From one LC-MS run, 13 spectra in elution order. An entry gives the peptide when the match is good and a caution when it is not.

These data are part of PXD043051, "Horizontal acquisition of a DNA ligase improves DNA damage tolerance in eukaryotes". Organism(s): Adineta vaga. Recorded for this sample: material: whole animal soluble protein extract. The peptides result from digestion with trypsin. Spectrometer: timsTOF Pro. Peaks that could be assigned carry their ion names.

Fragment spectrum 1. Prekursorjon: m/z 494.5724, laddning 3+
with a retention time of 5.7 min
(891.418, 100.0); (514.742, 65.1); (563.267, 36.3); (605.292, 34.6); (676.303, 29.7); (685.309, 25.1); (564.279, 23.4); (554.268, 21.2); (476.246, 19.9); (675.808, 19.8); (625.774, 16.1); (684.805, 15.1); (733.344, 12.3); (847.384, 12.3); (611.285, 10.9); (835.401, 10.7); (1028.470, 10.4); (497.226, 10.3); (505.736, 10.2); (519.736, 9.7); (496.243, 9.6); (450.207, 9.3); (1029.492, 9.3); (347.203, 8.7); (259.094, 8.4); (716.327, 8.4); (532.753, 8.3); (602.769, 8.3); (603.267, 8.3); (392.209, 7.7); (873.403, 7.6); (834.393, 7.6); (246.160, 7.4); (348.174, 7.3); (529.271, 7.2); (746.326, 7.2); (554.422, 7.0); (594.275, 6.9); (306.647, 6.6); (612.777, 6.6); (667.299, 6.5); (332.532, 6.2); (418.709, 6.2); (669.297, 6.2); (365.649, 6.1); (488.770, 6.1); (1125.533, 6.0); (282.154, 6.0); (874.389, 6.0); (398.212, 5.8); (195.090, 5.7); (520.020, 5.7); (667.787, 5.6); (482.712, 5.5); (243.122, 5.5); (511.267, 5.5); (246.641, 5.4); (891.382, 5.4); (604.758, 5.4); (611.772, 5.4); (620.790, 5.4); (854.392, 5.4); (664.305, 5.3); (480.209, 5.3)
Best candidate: unknown

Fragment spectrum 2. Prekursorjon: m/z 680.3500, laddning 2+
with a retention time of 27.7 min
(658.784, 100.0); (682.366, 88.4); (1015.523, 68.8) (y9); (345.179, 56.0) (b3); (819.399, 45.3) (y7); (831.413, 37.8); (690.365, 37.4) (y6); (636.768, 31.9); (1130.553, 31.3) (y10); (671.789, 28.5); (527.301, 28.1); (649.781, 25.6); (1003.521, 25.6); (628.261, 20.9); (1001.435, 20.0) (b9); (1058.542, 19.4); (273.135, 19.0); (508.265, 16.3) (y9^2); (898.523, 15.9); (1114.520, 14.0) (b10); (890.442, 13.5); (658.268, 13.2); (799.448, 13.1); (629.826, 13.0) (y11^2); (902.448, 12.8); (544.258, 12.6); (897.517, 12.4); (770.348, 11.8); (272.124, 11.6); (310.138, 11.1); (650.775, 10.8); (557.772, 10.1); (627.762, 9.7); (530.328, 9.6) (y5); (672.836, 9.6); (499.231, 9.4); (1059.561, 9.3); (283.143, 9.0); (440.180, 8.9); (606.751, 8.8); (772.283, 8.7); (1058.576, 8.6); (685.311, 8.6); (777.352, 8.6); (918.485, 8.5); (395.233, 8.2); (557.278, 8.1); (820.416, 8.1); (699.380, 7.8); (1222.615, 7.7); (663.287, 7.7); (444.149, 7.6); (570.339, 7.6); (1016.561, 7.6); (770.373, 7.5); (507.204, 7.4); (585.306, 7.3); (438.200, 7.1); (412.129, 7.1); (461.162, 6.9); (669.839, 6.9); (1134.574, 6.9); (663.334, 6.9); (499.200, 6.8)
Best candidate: TKDPVEC(+57.02)GNLVK
Estimated confidence: very strong, 99%

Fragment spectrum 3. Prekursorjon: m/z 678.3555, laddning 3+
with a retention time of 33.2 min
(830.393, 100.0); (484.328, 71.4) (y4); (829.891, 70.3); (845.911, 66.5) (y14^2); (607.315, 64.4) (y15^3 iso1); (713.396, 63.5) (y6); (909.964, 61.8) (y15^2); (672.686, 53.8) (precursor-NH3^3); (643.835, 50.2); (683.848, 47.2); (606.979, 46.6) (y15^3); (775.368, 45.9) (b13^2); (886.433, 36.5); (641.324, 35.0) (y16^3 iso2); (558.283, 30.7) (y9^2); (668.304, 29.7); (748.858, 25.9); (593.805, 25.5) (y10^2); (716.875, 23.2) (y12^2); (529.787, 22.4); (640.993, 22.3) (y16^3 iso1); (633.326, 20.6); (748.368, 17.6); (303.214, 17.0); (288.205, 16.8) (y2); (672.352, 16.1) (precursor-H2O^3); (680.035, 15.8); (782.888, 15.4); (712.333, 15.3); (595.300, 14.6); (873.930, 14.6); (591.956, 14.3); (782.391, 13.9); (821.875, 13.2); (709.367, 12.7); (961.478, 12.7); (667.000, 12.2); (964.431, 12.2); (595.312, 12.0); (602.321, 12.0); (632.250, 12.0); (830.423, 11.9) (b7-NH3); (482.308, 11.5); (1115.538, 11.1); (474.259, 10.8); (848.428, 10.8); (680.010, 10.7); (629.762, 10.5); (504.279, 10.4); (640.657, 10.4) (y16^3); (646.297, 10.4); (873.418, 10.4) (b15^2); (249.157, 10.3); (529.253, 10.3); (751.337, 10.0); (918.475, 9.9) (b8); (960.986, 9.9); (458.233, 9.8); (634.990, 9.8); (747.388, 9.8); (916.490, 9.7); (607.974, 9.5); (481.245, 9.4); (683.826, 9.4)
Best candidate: LTKEEFVAGC(+57.02)K(+57.02)NDPVIR
Estimated confidence: moderate, 75%

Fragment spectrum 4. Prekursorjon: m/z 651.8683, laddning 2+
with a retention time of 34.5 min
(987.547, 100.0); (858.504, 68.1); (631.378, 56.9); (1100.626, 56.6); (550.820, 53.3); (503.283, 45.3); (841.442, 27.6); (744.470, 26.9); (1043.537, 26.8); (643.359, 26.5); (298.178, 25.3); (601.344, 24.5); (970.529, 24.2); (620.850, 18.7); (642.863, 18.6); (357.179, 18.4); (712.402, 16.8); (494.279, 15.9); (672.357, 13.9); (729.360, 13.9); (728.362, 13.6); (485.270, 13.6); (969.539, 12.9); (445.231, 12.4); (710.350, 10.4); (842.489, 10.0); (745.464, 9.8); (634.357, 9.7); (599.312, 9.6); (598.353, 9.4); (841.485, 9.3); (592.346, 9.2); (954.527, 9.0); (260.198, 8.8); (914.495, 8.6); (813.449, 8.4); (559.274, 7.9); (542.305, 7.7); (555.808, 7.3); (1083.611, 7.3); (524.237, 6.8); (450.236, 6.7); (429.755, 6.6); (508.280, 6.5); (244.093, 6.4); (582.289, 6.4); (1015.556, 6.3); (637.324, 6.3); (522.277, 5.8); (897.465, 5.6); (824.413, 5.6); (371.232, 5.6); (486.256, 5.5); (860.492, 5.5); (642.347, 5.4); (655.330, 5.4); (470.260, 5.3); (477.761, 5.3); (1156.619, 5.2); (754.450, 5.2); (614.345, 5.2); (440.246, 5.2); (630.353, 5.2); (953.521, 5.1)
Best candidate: no peptide assigned

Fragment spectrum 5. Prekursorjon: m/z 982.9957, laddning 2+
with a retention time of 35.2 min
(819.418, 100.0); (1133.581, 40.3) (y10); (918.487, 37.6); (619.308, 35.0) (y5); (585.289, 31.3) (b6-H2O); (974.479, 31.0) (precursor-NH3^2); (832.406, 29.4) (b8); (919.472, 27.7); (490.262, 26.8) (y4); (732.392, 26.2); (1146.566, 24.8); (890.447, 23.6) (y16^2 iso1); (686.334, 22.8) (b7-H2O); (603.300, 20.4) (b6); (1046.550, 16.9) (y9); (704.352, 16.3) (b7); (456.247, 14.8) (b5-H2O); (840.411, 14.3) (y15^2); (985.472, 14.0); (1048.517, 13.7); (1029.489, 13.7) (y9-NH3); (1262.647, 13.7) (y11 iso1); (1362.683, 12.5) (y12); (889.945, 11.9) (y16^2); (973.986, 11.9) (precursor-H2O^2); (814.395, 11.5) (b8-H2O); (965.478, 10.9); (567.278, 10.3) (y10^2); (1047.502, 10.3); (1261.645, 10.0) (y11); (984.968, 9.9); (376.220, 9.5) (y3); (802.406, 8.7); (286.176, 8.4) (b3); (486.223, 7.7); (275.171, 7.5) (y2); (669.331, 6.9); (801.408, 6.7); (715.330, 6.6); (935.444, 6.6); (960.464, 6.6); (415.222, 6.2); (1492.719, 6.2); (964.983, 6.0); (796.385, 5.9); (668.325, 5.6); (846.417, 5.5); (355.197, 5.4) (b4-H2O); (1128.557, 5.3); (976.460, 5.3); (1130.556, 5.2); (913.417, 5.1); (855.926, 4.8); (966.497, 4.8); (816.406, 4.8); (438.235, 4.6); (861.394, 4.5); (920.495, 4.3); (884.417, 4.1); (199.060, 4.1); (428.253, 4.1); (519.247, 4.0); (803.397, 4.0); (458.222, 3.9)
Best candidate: SVVSTETQSKVS(-18.01)MENTQK
Estimated confidence: moderate, 65%
Lower-ranked matches: SVVSTETQS(-18.01)KVSMENTQK - very weak, 15%

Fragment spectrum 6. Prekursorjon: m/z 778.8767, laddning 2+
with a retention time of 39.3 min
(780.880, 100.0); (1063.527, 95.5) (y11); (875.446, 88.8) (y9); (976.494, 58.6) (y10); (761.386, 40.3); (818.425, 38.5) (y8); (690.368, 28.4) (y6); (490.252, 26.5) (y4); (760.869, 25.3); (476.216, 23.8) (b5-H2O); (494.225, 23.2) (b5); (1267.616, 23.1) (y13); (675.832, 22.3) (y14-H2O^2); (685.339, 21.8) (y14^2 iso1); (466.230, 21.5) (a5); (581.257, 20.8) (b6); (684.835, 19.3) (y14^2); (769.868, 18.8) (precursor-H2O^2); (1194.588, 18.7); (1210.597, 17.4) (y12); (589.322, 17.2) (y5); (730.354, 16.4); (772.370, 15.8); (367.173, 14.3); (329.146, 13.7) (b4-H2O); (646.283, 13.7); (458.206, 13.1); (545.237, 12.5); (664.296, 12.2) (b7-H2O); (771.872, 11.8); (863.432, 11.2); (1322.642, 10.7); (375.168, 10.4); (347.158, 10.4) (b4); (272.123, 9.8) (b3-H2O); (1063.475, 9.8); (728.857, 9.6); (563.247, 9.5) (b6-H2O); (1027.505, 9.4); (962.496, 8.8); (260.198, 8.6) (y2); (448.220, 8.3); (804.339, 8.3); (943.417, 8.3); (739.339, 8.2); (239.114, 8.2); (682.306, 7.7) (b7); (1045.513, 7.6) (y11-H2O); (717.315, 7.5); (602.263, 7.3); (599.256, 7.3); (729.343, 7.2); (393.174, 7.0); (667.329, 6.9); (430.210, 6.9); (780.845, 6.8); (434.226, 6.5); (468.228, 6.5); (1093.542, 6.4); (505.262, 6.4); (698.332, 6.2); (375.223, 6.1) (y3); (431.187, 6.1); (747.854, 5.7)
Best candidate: TSTGFSTGGATVDDIK
Estimated confidence: moderate, 75%

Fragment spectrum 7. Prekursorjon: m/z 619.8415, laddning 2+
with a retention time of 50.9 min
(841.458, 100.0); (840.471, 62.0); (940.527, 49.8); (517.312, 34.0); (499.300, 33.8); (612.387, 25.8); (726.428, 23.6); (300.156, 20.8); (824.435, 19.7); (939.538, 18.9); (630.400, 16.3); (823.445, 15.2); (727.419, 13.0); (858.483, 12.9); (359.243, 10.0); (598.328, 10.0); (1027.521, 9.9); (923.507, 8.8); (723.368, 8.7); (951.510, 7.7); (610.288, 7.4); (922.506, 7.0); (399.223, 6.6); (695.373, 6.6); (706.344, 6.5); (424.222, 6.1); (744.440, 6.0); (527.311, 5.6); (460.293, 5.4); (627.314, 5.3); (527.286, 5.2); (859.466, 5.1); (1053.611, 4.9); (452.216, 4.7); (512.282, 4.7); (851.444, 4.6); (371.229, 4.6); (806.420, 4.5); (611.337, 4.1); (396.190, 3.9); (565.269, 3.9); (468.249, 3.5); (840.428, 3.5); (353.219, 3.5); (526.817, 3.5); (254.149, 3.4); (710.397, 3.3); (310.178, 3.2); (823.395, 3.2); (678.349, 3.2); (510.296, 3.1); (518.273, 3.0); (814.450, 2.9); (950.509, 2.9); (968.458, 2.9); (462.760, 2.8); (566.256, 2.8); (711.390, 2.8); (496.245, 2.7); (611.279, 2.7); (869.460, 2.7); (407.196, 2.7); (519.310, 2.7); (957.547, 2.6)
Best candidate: no peptide assigned

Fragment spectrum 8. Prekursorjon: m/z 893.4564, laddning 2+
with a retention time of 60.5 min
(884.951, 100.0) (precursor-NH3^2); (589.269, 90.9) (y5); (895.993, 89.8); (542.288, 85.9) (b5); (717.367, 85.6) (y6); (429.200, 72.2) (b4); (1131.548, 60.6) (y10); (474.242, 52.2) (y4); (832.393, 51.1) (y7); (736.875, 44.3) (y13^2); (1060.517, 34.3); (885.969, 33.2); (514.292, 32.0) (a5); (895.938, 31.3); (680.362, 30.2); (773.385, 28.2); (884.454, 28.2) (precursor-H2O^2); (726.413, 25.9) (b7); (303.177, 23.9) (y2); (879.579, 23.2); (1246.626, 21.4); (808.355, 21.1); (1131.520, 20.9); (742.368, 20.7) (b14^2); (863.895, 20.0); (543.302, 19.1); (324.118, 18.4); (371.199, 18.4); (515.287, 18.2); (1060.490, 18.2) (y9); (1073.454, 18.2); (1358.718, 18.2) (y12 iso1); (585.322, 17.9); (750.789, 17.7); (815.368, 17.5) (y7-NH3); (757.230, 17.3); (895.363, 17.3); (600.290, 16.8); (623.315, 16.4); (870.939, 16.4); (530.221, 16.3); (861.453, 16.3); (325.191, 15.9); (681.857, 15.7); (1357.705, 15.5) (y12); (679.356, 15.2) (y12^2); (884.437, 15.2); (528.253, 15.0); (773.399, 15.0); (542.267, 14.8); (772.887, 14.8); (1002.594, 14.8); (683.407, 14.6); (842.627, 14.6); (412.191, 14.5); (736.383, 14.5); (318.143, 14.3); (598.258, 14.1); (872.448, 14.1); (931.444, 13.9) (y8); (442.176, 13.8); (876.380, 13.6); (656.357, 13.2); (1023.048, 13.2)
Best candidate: EIADLIAEVDKN(+0.98)GNQR
Estimated confidence: very strong, 98%

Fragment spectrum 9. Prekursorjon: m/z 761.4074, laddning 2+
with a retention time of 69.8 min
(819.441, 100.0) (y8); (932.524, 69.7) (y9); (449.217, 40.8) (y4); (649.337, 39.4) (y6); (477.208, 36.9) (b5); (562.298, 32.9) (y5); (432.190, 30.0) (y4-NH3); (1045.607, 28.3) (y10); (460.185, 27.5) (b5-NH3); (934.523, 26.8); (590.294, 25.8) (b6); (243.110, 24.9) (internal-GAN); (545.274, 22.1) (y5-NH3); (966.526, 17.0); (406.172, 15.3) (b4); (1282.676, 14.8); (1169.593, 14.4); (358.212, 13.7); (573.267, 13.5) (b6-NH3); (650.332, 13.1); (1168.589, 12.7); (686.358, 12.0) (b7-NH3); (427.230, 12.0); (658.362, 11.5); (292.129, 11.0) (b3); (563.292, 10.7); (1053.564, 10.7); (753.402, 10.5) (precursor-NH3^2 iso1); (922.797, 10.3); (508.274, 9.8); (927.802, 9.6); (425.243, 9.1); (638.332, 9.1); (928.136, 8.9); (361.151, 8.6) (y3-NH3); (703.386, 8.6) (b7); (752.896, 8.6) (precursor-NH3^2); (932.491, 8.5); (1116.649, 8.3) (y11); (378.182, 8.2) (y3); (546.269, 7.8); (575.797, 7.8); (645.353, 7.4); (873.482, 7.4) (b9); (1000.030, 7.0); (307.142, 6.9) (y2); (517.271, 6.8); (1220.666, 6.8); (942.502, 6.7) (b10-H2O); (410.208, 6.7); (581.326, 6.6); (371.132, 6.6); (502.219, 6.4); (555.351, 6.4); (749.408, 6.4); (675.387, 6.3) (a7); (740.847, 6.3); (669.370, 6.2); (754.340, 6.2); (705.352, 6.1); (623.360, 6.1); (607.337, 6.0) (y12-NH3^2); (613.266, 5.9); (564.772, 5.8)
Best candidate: YGANAILGISIAAC(+57.02)K
Estimated confidence: moderate, 75%

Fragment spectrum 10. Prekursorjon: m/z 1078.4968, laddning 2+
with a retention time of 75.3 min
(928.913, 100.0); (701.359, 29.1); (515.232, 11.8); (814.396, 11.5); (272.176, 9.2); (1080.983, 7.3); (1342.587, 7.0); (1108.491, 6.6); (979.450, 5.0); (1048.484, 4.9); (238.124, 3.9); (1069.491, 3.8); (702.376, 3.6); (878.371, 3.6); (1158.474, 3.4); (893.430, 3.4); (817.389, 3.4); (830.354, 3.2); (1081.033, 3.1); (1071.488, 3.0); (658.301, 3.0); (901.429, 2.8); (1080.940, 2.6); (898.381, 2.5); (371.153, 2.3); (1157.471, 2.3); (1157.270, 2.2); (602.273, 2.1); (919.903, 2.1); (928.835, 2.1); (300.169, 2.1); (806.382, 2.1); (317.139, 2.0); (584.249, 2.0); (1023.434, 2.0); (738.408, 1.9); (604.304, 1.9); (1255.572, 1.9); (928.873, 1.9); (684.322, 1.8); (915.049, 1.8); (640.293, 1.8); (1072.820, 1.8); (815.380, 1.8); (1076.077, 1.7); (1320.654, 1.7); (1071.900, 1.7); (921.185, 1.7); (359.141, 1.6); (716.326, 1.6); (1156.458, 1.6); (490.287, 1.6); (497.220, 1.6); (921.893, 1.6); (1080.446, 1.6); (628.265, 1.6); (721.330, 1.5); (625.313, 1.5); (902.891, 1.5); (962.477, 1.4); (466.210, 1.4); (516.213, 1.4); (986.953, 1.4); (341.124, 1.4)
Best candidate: no reliable match

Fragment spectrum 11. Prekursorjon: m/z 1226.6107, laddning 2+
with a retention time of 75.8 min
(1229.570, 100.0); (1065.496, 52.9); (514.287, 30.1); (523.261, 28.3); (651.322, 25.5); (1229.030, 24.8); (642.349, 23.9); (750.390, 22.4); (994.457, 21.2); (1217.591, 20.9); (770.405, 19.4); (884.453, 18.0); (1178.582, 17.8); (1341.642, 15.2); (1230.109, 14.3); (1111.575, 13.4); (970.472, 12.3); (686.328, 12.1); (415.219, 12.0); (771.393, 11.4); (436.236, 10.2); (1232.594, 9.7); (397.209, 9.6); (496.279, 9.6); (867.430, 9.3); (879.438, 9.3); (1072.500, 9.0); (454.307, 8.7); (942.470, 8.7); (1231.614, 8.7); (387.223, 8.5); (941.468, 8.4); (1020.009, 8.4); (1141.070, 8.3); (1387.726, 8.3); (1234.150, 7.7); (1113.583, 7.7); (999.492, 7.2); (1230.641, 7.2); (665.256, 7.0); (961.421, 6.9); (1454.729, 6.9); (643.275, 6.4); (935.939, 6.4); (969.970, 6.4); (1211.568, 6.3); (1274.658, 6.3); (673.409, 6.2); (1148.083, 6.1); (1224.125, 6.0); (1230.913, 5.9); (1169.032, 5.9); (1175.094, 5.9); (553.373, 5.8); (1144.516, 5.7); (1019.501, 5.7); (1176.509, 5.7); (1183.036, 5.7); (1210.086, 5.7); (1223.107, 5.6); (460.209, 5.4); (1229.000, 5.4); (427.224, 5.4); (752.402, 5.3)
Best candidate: unidentified

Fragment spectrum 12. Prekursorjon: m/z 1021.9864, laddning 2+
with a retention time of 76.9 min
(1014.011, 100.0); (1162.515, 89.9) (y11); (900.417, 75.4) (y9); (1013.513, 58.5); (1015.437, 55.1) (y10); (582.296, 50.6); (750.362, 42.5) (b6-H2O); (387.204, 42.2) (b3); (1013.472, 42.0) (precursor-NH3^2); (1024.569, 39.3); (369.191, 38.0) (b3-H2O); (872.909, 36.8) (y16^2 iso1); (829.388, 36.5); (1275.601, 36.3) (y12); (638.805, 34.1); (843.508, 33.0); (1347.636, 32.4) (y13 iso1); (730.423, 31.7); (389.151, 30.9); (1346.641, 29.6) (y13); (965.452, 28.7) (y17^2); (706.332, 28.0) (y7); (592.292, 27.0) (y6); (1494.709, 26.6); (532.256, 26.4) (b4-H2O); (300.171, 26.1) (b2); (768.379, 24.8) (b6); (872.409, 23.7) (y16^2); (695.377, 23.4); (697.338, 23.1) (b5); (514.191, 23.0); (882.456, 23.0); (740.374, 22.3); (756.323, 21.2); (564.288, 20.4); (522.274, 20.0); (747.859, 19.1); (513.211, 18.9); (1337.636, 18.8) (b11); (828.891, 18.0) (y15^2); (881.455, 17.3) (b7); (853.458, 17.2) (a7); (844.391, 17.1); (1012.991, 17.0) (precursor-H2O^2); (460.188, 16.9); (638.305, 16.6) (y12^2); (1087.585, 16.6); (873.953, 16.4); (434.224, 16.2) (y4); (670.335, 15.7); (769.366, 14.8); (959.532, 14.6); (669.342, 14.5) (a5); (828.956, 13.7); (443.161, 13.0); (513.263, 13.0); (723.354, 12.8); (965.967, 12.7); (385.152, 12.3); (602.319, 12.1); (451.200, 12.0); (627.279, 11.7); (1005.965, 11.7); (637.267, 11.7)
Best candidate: LWSYFAIFDGHNGTDTAK
Estimated confidence: moderate, 75%

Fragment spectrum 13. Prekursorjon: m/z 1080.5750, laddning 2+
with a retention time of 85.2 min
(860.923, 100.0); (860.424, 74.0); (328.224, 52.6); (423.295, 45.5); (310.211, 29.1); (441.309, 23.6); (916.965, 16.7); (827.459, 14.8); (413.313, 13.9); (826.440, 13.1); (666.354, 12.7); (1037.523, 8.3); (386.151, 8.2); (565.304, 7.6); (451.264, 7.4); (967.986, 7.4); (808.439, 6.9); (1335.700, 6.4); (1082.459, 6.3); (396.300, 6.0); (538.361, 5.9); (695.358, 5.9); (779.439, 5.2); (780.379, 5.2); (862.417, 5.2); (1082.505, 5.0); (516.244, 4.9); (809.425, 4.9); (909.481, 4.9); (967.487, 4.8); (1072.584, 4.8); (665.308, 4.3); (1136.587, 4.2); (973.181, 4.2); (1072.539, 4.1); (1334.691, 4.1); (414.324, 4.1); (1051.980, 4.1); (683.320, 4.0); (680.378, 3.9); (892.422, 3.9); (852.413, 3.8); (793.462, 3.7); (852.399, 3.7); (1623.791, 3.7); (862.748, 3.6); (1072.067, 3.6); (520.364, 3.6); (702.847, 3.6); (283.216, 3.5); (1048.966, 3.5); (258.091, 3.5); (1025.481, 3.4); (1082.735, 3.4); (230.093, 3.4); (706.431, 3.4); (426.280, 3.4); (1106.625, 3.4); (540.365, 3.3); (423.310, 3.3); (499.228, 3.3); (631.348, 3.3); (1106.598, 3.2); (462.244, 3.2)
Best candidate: not identified